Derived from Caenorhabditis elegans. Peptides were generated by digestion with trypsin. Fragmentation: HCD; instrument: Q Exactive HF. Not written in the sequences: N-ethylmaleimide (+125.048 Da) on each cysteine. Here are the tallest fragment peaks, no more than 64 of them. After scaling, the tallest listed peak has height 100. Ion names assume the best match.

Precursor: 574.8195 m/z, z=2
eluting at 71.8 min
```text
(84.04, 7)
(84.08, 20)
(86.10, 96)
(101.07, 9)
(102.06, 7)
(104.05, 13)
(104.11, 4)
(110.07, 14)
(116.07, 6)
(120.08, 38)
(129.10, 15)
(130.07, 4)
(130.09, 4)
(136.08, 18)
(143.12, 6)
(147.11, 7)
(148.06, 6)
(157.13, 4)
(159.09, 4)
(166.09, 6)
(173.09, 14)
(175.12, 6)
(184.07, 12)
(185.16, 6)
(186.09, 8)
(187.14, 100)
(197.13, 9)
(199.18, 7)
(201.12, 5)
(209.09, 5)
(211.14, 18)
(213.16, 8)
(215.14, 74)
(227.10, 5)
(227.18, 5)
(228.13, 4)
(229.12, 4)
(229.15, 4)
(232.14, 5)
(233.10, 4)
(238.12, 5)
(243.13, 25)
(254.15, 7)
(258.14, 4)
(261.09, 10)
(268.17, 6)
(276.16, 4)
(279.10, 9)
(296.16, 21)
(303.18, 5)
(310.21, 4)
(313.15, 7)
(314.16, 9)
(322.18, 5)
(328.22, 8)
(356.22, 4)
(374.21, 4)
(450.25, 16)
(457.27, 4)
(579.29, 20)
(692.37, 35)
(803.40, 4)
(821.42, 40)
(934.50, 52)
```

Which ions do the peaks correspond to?
175.12 (y1), 232.14 (y2), 303.18 (y3), 450.25 (y4), 579.29 (y5), 692.37 (y6), 821.42 (y7), 934.50 (y8), 215.14 (b2), 328.22 (b3), 457.27 (b4), 803.40 (y7-H2O), 197.13 (b2-H2O), 310.21 (b3-H2O), 187.14 (a2), 199.18 (internal-LL-CO), 227.18 (internal-LL), 243.13 (internal-LE), 356.22 (internal-LLE), 84.04 (immonium E-H2O), 86.10 (immonium L/I), 102.06 (immonium E), 120.08 (immonium F)

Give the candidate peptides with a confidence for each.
{"TLLELEFAGR": "almost certain"}

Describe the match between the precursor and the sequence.
The calculated m/z is 574.8191, so the error is +0.6 ppm.

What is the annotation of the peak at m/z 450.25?
m/z: 450.25 | Ion: y4 | Description: the last 4 residues (FAGR), charge 1+